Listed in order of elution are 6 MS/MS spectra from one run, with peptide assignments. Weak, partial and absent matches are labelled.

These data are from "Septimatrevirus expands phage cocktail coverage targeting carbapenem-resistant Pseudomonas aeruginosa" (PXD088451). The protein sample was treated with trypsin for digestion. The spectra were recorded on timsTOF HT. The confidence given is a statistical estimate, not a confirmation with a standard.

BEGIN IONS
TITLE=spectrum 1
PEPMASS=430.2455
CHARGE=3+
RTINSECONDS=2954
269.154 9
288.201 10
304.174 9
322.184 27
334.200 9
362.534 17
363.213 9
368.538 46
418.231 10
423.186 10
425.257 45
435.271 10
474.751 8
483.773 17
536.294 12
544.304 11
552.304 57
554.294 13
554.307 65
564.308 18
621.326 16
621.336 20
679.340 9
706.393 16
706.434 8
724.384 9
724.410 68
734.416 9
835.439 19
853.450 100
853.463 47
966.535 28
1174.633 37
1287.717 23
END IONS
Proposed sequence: LAHIEGLEHLR as its M+1 isotope
Certainty: very high
Competing matches: nothing close
Modifications: none
Bond coverage: 9 of 10
Observed mass: 1287.715 Da (M+1 peak)
Fragment assignments:
- y2, 288.201
- y3, 425.257
- y4, 554.307
- y5++, 334.200
- y6, 724.410
- y7, 853.450
- y8, 966.535
- y8++, 483.773
- y9++, 552.304
- y9+++, 368.538
- y10, 1174.633
- b3, 322.184
- b4, 435.271
- b5, 564.308
- b6, 621.336
- b7, 734.416
- y4-H2O, 536.294
- y6-H2O, 706.393
- y7-H2O, 835.439
- y7-H2O++, 418.231
- b3-H2O, 304.174
- parent, 1287.717

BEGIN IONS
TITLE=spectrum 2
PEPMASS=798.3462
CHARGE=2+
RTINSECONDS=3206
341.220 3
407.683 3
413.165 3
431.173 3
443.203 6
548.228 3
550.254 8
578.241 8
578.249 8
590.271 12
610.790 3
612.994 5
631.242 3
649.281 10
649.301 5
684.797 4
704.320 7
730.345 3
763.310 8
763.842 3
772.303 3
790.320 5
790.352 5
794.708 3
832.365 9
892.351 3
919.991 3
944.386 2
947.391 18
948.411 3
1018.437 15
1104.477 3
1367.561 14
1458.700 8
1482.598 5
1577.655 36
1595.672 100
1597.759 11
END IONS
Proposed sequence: LDSDFADQNFN[-17.0265]GNR
Certainty: very low
Competing matches: LDSDFADQNFNGN[-17.0265]R, very low
These differ only in where the modification sits.
Observed mass: 1594.678 Da
Fragment assignments (first sequence):
- y4, 443.203
- y5, 590.271
- y6, 704.320
- y7, 832.365
- y8, 947.391
- y9, 1018.437
- y12, 1367.561
- y13, 1482.598
- b4, 431.173
- b5, 578.249
- b6, 649.281
- b8, 892.351
- b4-H2O, 413.165
- a5, 550.254
- parent, 1595.672

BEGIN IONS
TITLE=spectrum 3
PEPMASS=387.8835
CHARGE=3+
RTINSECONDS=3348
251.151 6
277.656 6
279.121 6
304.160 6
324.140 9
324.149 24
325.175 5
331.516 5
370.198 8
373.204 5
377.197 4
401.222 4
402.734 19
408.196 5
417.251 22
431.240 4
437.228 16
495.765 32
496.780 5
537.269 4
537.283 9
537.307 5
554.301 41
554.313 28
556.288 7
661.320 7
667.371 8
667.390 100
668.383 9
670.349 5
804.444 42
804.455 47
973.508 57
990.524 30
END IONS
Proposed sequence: GLWHLHLER as its M+1 isotope
Certainty: very high
Competing matches: nothing close
Modifications: none
Bond coverage: 6 of 8
Observed mass: 1160.629 Da (M+1 peak)
Fragment assignments:
- y2, 304.160
- y3, 417.251
- y4, 554.301
- y4++, 277.656
- y5, 667.390
- y6, 804.444
- y6++, 402.734
- y7, 990.524
- y7++, 495.765
- y4-NH3, 537.283
- y7-NH3, 973.508
- int HL, 251.151
- int LWH, 437.228

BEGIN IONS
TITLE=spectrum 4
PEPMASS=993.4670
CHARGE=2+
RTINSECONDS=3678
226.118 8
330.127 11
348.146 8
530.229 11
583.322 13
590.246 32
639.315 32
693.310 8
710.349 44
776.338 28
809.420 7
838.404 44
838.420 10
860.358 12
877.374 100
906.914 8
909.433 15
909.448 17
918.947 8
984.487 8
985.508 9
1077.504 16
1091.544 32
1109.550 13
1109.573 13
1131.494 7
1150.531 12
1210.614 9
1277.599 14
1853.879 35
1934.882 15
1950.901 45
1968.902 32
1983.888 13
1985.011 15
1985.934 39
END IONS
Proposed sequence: NADPQLAQATVTWNQNTN
Certainty: very high
Competing matches: nothing close
Modifications: none
Bond coverage: 9 of 17
From protein: Uncharacterized protein (A0A6M4B9K2)
Observed mass: 1984.919 Da
Fragment assignments:
- y3, 348.146
- y5, 590.246
- y6, 776.338
- y7, 877.374
- y9, 1077.504
- b6, 639.315
- b7, 710.349
- b8, 838.404
- b9, 909.448
- b11, 1109.550
- b12, 1210.614
- b17, 1853.879
- y7-NH3, 860.358
- y10-NH3, 1131.494
- b7-NH3, 693.310
- b11-H2O, 1091.544
- parent, 1985.934
- int PQ, 226.118

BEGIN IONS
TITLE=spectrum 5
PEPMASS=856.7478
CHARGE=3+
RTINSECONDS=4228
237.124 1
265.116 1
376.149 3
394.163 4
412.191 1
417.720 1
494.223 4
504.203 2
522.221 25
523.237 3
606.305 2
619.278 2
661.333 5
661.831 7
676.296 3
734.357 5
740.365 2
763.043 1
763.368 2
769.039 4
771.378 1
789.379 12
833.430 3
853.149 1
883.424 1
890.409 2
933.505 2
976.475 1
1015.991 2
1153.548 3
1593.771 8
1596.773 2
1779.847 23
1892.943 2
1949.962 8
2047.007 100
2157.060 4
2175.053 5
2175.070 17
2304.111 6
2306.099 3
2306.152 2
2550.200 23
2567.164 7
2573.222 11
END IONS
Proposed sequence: YTEQPGIWNGTPYEVVQDK[+57.0215]MR
Certainty: low
Competing matches: YTEQPGIWNGTPYEVVQDKM[+57.0215]R, very low; YTEQPGIWNGTPYEVVQD[+57.0215]KMR, very low
These differ only in where the modification sits.
Observed mass: 2567.222 Da
Fragment assignments (first sequence):
- y4, 606.305
- y5, 734.357
- y6, 833.430
- y10++, 661.333
- y12++, 740.365
- y13, 1593.771
- y14, 1779.847
- y15, 1892.943
- y16, 1949.962
- y17, 2047.007
- y18, 2175.070
- y19, 2304.111
- b2, 265.116
- b3, 394.163
- b4, 522.221
- b5, 619.278
- b6, 676.296
- b7, 789.379
- y18-H2O, 2157.060
- b3-H2O, 376.149
- b4-H2O, 504.203
- b7-H2O, 771.378
- a2, 237.124
- a4, 494.223
- y10++ iso1, 661.831

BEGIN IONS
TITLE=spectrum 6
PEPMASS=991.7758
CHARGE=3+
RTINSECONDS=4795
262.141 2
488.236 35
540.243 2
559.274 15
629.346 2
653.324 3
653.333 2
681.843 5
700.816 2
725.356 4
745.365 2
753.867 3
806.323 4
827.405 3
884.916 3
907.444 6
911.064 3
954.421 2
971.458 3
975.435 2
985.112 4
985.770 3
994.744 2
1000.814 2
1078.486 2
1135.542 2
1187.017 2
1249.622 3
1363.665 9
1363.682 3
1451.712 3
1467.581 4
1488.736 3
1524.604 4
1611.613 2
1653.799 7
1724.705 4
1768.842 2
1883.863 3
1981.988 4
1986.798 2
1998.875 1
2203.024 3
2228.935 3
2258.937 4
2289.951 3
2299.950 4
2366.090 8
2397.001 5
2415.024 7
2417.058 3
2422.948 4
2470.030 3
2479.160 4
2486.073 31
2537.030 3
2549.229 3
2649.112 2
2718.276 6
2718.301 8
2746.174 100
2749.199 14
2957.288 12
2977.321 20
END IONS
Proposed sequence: NLPLIDEH[+57.0215]EMLSGFDDDDDSVAPEDK
Certainty: low
Competing matches: NLPLIDEHEM[+57.0215]LSGFDDDDDSVAPEDK, very low; NLPLIDEHE[+57.0215]MLSGFDDDDDSVAPEDK, very low; NLPLIDE[+57.0215]HEMLSGFDDDDDSVAPEDK, very low
These differ only in where the modification sits.
Observed mass: 2972.306 Da
Fragment assignments (first sequence):
- y2, 262.141
- y4, 488.236
- y5, 559.274
- y7, 745.365
- y9, 975.435
- y13, 1467.581
- y14, 1524.604
- y15, 1611.613
- y15++, 806.323
- y16, 1724.705
- y21, 2422.948
- y23, 2649.112
- y24, 2746.174
- b11++, 681.843
- b12++, 725.356
- b13++, 753.867
- b14, 1653.799
- b14++, 827.405
- b15, 1768.842
- b15++, 884.916
- b16, 1883.863
- b17, 1998.875
- b19, 2228.935
- b21, 2415.024
- b22, 2486.073
- b13-H2O, 1488.736
- b21-H2O, 2397.001
- parent-H2O+++, 985.770